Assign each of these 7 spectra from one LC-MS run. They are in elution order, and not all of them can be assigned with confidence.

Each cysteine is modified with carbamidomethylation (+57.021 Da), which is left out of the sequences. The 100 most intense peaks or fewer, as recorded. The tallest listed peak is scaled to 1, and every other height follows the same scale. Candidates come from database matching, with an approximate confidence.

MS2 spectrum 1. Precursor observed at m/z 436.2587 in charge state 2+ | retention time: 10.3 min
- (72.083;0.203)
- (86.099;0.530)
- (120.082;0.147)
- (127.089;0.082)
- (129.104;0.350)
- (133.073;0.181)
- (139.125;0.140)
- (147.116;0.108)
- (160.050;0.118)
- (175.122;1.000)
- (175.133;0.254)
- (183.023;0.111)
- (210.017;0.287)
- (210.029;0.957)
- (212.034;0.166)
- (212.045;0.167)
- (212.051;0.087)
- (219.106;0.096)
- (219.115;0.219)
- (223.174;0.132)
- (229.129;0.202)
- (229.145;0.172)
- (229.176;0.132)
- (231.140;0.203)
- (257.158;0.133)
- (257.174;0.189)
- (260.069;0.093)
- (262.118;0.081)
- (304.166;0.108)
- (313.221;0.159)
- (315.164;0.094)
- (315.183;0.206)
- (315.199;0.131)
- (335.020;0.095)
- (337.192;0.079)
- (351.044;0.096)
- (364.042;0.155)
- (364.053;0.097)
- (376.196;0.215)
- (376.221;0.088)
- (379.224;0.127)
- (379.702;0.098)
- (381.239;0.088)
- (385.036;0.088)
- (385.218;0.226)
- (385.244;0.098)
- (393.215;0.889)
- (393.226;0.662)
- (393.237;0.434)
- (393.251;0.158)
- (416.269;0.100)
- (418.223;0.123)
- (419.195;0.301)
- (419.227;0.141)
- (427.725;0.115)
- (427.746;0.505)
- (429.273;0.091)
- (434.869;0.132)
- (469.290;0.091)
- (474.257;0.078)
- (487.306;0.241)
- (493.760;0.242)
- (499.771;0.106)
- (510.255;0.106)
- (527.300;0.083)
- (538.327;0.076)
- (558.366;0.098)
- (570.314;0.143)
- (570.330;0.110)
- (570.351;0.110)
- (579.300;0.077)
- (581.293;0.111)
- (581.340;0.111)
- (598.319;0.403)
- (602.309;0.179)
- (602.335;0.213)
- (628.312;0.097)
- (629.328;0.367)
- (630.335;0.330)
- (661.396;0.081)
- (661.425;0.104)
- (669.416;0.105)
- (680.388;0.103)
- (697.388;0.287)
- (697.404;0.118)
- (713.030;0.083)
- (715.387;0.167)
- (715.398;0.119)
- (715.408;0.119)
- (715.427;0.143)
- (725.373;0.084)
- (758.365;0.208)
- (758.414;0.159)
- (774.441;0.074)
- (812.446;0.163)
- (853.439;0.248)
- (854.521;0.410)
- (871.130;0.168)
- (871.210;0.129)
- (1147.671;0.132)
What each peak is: 175.122 y1 | 416.269 y4 | 487.306 y5 | 602.335 y6 | 715.408 y7 | 385.218 b3 | 527.300 b5 | 598.319 b6 | 697.404 b7 | 257.158 y2-NH3 | 581.293 b6-NH3 | 680.388 b7-NH3 | 669.416 a7 | 427.746 parent-NH3++ | 72.083 Imm-V | 86.099 Imm-L/I
Putative peptide: RIDAAAVR 0.95
Chemical formula: C36H66N14O11 | Intensity explained: 22%

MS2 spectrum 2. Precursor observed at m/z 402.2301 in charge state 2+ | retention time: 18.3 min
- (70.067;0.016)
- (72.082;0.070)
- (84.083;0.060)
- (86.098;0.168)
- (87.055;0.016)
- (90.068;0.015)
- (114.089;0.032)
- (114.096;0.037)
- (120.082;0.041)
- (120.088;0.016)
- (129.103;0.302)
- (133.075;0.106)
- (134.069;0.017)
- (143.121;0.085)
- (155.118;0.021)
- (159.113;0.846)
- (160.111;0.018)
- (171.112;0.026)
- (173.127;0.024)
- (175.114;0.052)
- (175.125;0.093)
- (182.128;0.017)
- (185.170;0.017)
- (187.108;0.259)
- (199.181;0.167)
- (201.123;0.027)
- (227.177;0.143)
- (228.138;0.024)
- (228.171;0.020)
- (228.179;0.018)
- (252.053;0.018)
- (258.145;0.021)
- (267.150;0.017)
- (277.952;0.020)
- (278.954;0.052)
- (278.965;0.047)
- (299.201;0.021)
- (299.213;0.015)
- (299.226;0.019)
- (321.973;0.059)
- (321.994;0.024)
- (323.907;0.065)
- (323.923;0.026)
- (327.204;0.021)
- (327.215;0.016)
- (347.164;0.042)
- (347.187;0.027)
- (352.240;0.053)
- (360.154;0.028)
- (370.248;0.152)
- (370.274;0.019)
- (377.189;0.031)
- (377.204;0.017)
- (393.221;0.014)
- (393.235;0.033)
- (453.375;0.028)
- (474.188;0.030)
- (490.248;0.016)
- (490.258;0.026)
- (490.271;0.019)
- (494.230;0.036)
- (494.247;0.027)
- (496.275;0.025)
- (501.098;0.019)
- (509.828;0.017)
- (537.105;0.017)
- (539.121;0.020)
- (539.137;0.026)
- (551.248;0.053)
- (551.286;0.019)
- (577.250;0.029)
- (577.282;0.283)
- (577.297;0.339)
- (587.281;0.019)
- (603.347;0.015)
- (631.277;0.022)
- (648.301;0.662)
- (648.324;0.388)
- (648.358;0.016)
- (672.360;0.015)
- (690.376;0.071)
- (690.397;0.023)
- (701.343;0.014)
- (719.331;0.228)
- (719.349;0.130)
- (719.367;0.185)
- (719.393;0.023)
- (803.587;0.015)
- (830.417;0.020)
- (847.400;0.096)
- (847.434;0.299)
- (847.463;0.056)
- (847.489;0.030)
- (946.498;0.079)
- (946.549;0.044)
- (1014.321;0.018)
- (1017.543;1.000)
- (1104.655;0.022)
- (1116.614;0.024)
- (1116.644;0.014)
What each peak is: nothing assigned
Putative peptide: unidentified

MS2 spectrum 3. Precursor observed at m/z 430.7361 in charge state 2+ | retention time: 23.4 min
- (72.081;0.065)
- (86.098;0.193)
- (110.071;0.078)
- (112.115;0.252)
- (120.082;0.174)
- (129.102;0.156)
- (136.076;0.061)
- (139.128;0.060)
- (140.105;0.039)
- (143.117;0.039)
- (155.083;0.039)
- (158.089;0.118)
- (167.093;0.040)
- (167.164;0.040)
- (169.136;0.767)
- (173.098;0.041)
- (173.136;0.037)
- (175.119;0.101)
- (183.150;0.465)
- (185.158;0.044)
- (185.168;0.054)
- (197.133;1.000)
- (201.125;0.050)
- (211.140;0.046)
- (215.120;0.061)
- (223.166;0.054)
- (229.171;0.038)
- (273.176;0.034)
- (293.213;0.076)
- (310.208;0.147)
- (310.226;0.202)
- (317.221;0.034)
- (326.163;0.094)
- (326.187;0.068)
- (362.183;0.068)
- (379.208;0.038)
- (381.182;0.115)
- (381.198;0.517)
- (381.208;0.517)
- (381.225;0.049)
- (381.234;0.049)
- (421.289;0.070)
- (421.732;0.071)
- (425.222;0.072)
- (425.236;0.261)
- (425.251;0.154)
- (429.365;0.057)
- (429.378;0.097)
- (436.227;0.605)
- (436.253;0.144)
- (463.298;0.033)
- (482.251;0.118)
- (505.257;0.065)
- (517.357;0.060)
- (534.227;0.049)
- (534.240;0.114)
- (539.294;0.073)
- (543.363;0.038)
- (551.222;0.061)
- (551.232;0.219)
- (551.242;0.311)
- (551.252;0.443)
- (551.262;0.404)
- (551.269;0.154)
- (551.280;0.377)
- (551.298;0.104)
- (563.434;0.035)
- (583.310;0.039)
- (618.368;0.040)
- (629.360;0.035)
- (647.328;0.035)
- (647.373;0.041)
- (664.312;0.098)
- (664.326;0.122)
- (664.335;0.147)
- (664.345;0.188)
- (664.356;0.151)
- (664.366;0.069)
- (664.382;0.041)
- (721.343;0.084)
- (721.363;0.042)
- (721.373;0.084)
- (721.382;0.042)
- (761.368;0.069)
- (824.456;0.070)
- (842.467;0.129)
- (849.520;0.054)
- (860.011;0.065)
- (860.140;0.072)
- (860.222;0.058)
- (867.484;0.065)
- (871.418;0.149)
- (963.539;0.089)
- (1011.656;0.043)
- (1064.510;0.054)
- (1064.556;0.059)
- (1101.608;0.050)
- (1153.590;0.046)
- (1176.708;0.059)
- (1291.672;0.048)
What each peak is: nothing assigned
Putative peptide: unidentified

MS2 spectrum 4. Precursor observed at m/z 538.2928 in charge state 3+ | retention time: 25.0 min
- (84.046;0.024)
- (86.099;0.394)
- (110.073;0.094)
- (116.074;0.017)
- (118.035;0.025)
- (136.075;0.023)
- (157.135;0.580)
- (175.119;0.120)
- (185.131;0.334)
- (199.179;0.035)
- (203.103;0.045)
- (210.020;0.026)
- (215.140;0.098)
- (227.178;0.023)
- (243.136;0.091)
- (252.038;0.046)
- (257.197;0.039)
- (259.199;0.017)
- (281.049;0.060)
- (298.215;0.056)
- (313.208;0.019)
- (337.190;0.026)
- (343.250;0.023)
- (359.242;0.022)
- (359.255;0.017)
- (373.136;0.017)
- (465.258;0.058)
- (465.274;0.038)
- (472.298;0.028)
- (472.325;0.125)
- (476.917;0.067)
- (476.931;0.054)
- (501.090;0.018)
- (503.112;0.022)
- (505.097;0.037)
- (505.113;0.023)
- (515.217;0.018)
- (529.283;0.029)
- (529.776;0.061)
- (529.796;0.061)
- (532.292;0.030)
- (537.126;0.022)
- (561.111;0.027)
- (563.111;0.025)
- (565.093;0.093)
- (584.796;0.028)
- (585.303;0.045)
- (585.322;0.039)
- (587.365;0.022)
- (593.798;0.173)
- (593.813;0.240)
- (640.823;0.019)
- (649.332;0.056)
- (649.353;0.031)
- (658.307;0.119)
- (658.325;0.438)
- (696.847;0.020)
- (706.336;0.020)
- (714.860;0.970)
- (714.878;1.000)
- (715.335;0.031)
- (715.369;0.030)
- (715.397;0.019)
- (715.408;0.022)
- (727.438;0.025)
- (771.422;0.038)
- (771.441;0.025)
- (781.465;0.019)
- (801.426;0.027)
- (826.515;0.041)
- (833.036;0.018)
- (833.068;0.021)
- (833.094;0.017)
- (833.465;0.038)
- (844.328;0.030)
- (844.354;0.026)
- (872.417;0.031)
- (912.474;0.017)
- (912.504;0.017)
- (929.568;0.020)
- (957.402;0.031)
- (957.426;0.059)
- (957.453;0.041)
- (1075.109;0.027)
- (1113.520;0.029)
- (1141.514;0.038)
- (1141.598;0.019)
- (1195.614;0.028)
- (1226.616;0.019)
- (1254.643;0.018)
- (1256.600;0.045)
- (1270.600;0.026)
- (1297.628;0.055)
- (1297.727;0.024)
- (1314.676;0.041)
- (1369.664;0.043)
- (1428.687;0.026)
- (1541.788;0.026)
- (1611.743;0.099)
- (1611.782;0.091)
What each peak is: 175.119 y1 | 359.242 y3 | 472.325 y4 | 465.258 y8++ | 529.776 y9++ | 593.813 y10++ | 658.325 y11++ | 714.878 y12++ | 476.917 y12+++ | 771.422 y13++ | 185.131 b2 | 298.215 b3 | 1254.643 b11 | 912.504 y8-NH3 | 584.796 y10-H2O++ | 585.303 y10-NH3++ | 1297.628 y11-H2O | 649.332 y11-H2O++ | 157.135 a2 | 532.292 parent-H2O+++ | 199.179 int(LL-CO) | 215.140 int(LE-CO) | 227.178 int(LL) | 243.136 int(LE) | 84.046 Imm-E-H2O | 86.099 Imm-L/I
Putative peptide: ALLEQEGREDLALR 0.98
Chemical formula: C68H117N21O24 | Intensity explained: 53%

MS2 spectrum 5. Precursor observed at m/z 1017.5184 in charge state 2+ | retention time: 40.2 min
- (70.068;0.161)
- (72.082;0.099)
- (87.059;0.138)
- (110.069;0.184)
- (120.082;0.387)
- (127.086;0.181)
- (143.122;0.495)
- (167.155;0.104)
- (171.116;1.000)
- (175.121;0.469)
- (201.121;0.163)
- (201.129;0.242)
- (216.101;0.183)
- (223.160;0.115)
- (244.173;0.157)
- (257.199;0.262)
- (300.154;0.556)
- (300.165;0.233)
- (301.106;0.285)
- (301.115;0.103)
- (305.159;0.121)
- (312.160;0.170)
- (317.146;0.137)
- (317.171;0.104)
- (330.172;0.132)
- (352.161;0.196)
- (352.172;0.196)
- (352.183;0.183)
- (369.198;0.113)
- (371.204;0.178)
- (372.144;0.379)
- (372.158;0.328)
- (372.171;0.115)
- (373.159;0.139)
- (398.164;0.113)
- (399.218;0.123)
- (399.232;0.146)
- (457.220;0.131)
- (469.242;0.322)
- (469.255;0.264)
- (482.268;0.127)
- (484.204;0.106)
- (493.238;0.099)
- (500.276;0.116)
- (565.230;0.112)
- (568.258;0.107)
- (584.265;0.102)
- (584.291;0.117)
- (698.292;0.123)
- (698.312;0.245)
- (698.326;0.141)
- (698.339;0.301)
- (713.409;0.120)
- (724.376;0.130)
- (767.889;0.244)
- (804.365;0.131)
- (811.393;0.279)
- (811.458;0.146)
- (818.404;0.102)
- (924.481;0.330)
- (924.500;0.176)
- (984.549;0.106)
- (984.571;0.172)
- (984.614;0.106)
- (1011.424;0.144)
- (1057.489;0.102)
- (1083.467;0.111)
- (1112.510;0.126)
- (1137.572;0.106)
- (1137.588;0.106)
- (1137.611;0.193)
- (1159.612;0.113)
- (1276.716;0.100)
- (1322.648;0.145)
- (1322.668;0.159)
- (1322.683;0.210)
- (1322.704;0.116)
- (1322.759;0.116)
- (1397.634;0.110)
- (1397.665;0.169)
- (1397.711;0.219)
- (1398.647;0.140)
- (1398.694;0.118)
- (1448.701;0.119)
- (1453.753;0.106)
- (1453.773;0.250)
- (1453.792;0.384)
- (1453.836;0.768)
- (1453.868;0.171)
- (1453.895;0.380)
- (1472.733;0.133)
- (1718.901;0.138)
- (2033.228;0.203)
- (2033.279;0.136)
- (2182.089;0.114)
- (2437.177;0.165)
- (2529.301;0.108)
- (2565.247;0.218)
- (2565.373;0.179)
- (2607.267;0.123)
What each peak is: 175.121 y1 | 469.255 y3 | 584.291 y4 | 698.326 y6 | 924.500 y8 | 1137.611 y10 | 1322.683 y12 | 767.889 y14++ | 818.404 y15++ | 171.116 b2 | 300.154 b3 | 399.218 b4 | 500.276 b5 | 305.159 y2-NH3 | 482.268 b5-H2O | 301.115 int(DGQ) | 70.068 Imm-P | 72.082 Imm-V | 120.082 Imm-F
Putative peptide: AVEVTPDGQNVLLGGDFFR 0.98
Chemical formula: C91H140N24O29 | Intensity explained: 25%

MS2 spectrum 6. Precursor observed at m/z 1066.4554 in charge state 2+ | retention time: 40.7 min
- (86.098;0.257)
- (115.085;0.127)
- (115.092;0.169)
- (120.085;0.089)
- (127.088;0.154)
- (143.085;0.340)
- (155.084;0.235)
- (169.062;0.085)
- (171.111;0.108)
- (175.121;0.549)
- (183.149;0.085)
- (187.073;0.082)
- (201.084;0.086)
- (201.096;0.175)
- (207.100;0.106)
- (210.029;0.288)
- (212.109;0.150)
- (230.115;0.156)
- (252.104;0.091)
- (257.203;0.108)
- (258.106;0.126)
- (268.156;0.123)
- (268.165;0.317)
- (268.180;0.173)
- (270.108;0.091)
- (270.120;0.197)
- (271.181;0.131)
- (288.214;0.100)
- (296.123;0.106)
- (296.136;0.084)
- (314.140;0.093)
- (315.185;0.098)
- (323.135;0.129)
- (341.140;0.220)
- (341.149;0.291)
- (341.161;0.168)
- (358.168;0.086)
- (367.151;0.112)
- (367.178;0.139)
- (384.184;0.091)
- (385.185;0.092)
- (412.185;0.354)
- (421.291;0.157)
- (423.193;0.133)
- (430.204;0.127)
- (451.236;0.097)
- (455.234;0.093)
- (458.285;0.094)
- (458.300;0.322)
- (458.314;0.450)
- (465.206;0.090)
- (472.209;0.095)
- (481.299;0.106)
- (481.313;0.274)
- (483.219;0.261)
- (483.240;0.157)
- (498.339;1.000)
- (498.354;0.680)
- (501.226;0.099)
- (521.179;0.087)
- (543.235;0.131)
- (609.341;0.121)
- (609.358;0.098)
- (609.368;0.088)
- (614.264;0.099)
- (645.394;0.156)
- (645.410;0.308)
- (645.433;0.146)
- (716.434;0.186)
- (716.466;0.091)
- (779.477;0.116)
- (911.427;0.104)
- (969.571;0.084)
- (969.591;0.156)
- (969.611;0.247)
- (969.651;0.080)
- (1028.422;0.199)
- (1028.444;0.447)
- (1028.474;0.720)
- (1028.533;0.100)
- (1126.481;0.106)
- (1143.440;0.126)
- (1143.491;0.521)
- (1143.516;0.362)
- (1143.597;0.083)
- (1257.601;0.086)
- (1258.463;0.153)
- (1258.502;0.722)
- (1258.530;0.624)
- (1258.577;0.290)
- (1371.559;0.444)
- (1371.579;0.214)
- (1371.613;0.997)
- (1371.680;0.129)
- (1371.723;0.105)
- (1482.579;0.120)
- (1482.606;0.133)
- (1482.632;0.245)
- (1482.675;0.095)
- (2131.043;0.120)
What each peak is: nothing assigned
Putative peptide: not identified

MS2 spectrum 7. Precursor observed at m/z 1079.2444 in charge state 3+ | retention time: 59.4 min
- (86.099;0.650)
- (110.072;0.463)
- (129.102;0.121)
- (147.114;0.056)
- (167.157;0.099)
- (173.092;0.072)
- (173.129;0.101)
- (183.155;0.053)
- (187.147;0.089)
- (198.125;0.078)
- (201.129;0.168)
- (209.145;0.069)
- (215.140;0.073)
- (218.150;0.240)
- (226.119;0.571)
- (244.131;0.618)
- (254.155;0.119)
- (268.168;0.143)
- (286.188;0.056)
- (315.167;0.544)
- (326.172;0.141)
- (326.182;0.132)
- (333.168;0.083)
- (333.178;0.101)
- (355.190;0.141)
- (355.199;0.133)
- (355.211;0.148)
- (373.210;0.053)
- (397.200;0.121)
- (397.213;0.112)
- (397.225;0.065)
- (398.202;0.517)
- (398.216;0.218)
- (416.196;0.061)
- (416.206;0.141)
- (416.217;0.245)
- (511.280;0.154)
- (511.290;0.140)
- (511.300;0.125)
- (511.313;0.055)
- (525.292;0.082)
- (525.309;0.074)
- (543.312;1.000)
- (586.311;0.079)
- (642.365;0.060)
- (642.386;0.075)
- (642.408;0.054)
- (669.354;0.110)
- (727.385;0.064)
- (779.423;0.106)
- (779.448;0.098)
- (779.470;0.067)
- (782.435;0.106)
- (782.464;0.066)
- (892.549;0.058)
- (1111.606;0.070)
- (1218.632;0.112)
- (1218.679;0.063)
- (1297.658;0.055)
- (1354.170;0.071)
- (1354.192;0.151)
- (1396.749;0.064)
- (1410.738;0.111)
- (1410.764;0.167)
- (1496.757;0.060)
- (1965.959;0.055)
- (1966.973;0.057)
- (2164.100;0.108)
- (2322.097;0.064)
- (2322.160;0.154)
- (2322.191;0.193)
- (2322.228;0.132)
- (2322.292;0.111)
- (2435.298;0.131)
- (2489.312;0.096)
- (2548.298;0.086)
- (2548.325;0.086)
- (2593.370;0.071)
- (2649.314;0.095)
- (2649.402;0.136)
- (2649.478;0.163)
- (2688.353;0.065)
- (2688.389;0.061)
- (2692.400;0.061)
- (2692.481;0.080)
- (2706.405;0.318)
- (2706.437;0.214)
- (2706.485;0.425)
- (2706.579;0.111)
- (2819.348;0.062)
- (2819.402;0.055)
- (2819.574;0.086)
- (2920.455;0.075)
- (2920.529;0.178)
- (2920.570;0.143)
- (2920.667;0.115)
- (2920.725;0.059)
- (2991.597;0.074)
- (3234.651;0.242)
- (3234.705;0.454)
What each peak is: 586.311 y11++ | 2164.100 y21 | 1354.192 b25++ | 1496.757 b28++ | 129.102 y1-H2O | 511.280 y5-H2O | 1410.764 b12-H2O
Putative peptide: QTLVPSWLFTVRQAPGGPENTVTQVAVDPK 0.50; LSQSVEELGQWLTVRPSVLLLDEAHRMK selected as M+1 0.10

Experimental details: This sample is of Streptomyces globisporus origin. Experimental condition: material: mycelium; setting: rhizosphere isolate of wild medicinal plants; medium: ISP-4 broth; time: 3 days growth; extract: intracellular proteins, tryptic digest. The proteins were cleaved with trypsin. Measured on TripleTOF 5600.